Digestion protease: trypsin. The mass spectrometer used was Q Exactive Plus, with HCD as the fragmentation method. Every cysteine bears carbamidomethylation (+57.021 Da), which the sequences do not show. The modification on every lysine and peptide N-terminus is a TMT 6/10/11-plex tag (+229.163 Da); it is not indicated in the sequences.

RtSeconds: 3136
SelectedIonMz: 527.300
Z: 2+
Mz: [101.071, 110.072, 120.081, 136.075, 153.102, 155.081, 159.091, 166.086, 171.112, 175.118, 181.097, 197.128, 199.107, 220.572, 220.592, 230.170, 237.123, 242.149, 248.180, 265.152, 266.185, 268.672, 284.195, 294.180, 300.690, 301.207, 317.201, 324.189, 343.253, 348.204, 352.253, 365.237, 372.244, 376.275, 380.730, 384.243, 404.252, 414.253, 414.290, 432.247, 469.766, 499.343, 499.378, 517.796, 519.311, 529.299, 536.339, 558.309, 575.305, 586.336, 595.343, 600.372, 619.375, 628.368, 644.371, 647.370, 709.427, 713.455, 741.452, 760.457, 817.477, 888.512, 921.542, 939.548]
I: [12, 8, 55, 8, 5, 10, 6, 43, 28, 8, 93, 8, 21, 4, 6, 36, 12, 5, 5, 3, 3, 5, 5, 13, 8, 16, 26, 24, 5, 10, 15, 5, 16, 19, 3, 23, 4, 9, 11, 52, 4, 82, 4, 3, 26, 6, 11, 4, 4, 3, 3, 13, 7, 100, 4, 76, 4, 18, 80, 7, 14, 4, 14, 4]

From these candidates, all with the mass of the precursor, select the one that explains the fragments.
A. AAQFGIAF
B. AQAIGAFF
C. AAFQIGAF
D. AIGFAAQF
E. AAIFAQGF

Select C (AAFQIGAF).

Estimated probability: 99%
Annotated peaks: [(647.37, "b_4"), (120.08, "imm. F"), (166.09, "y_1"), (230.17, "cleaved tag"), (519.31, "b_3"), (372.24, "b_2"), (301.21, "b_1"), (817.48, "b_6"), (237.12, "y_2"), (101.07, "imm. Q"), (760.46, "b_5"), (619.38, "a_4"), (242.15, "int(IGA)"), (888.51, "b_7")]